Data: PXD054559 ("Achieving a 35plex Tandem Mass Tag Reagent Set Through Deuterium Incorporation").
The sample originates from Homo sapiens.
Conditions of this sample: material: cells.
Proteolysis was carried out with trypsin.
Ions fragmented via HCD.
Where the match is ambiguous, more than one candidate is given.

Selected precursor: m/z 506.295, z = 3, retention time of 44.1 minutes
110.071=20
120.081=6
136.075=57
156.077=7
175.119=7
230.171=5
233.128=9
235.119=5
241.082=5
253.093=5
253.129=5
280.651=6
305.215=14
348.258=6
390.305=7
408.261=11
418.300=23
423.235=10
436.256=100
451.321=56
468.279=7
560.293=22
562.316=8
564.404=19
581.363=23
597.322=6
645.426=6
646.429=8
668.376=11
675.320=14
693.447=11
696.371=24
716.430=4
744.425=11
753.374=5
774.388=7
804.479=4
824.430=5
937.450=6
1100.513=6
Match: [TMTpro]-MPYQEIK[TMTpro] [0.99]
Share of listed intensity explained: 55%
Protein match: Protein diaphanous homolog 1 (DIAPH1, O60610)
Species: Homo sapiens
Observed mass: 1515.863 Da
Fragment ions:
110.071=20 <?>
120.081=6 <?>
136.075=57 <imm(Y)>
156.077=7 <?>
175.119=7 <?>
230.171=5 <?>
233.128=9 <?>
235.119=5 <?>
241.082=5 <?>
253.093=5 <?>
253.129=5 <?>
280.651=6 <?>
305.215=14 <intact tag>
348.258=6 <?>
390.305=7 <?>
408.261=11 <a1>
418.300=23 <?>
423.235=10 <?>
436.256=100 <b1>
451.321=56 <y1>
468.279=7 <?>
560.293=22 <?>
562.316=8 <?>
564.404=19 <y2>
581.363=23 <?>
597.322=6 <?>
645.426=6 <?>
646.429=8 <?>
668.376=11 <a3>
675.320=14 <?>
693.447=11 <y3>
696.371=24 <b3>
716.430=4 <?>
744.425=11 <?>
753.374=5 <?>
774.388=7 <?>
804.479=4 <y4-17>
824.430=5 <b4>
937.450=6 <?>
1100.513=6 <?>
Probably mixed in: [TMTpro]-IYYVDHFTR (3+, m/z 506.61): 175.119 (y1); 423.235 (y3); 560.293 (y4); 581.363 (b2); 675.320 (y5); 744.425 (b3); 774.388 (y6); 937.450 (y7); 1100.513 (y8)